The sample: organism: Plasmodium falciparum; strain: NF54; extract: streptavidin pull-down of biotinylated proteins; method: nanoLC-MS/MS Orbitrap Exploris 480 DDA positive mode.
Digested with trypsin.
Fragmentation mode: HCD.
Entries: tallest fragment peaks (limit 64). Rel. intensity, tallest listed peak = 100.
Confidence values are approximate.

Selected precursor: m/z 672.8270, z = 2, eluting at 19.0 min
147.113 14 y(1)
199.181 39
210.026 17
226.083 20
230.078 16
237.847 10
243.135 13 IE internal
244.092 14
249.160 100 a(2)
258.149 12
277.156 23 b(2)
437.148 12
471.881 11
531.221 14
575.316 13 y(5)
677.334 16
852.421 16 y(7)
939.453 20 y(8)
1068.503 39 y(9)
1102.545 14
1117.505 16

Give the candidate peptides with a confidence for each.
YIESNYTNNVK [99%]

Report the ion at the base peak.
The peak at m/z 249.160 is assigned to a(2), which represents the first 2 residues (YI), charge 1+, minus CO.

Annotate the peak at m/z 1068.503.
m/z 1068.503, ion y(9), the last 9 residues (ESNYTNNVK), charge 1+.

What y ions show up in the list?
y1, y5, y7, y8 and y9.

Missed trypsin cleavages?
It has none.